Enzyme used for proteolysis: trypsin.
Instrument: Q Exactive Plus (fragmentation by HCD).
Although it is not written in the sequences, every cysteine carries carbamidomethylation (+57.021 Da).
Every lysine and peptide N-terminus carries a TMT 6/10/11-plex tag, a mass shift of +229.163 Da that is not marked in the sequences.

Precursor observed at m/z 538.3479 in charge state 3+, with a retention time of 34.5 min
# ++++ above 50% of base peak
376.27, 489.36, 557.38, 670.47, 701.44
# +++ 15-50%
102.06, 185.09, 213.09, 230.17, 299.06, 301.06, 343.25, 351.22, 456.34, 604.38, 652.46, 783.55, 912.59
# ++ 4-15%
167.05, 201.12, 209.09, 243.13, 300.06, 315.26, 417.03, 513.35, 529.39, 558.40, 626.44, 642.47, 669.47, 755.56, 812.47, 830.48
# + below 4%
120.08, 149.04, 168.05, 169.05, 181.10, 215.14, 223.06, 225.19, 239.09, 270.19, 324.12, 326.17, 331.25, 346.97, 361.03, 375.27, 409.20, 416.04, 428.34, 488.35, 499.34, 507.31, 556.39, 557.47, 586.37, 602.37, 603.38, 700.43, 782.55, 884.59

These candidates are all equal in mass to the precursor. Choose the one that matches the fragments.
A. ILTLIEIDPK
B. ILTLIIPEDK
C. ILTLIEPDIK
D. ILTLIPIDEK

Option C.

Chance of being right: 99%
Annotated peaks:
y1: 376.27
y2: 489.36
y3: 604.38
y4: 701.44
y4++: 351.22
y5: 830.48
b1: 343.25
b2: 456.34
b3: 557.38
b4: 670.47
b5: 783.55
b6: 912.59
y3-H2O: 586.37
y5-H2O: 812.47
b4-H2O: 652.46
a1: 315.26
a2: 428.34
a3: 529.39
a4: 642.47
a5: 755.56
int(PD-CO): 185.09
int(PD): 213.09
int(LT): 215.14
int(IE): 243.13
int(PDI): 326.17
Imm-E: 102.06
whole tag: 230.17